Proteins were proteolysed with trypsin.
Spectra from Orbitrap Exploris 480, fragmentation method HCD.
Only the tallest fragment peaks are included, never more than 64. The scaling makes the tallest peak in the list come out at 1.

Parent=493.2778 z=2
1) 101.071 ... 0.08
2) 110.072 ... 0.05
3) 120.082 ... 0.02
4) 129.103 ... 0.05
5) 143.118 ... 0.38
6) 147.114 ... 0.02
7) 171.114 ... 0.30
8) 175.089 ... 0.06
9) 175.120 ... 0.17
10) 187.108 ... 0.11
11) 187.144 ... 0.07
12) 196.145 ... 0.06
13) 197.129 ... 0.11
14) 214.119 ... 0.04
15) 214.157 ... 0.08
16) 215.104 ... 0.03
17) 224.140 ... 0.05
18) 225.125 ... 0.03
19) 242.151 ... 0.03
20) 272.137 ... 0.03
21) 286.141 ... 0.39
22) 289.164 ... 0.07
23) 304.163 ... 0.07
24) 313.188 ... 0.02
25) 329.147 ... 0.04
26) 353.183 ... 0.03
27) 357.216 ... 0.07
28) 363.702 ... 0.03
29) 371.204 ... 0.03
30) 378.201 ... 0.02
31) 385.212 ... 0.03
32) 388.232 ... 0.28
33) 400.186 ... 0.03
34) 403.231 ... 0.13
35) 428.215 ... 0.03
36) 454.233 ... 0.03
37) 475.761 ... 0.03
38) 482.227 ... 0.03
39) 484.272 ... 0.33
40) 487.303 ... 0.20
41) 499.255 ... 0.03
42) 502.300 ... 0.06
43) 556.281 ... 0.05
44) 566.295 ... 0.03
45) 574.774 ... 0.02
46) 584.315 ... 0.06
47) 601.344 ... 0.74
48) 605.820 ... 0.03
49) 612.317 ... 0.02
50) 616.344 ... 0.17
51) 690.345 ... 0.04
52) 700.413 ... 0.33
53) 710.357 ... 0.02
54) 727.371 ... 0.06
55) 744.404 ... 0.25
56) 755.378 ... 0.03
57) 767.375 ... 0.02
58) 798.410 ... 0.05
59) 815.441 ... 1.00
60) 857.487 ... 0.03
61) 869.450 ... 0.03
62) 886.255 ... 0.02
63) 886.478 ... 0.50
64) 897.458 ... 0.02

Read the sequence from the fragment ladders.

Given a precursor m/z of 493.2778 and a charge of 2+, the neutral mass equals 984.541 Da.

y ladder from the C-terminus, baseline water + proton = 19.018:
y1 175.120: +156.102 = R
y2 289.164: +114.044 = N
y3 388.232: +99.068 = V
y4 487.303: +99.071 = V
y5 601.344: +114.041 = N
y6 700.413: +99.069 = V
y7 815.441: +115.028 = D
y8 886.478: +71.037 = A
Delta mass, final y ion to intact peptide (MH+): 99.07 = V

Beginning at a proton (1.007), read the b ions from the N-terminus:
b2 171.114: +170.107 = a gap (could be A + V, or G + L/I, in either order)
b3 286.141: +115.027 = D
b4 385.212: +99.071 = V
b5 499.255: +114.043 = N

Sequence matched: VADVNVVNR (theoretical mass 984.535 Da).

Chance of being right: 99%
Annotation: 175.120 [y1], 289.164 [y2], 388.232 [y3], 487.303 [y4], 601.344 [y5], 700.413 [y6], 815.441 [y7], 886.478 [y8], 171.114 [b2], 286.141 [b3], 385.212 [b4], 499.255 [b5], 272.137 [y2-17], 371.204 [y3-17], 584.315 [y5-17], 798.410 [y7-17], 869.450 [y8-17], 482.227 [b5-17], 143.118 [a2], 357.216 [a4], 484.272 [precursor-18(2+)], 187.108 [int DV-28], 214.119 [int VN], 215.104 [int DV], 313.188 [int VNV], 329.147 [int DVN], 400.186 [int ADVN], 428.215 [int DVNV]